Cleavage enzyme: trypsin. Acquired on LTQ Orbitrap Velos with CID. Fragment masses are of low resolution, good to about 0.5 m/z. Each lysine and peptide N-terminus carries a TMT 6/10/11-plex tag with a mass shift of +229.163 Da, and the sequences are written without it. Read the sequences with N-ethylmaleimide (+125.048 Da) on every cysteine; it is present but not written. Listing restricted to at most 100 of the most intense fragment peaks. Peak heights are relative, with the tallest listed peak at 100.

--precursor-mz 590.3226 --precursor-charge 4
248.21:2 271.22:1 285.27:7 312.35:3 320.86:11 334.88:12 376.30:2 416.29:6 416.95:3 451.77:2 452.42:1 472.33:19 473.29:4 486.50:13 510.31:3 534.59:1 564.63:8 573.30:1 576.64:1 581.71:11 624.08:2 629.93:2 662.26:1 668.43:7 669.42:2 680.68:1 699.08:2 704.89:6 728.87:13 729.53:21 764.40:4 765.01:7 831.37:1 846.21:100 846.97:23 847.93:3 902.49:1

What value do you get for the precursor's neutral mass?
2357.261 Da [(m/z − 1.00728) × 4].

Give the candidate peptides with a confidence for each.
  QNPVYAPLYFPEELHRR (confident, 99%)

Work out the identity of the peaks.
846.21 y13²⁺ | 472.33 b2 | 728.87 y11²⁺ or b16³⁺ | 486.50 y11³⁺ | 334.88 b4²⁺ | 564.63 y13³⁺ | 668.43 b4 | 764.40 y12²⁺ | 473.29 b2+i | 510.31 y12³⁺ | 669.42 b4+i

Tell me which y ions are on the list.
y11, y12 and y13.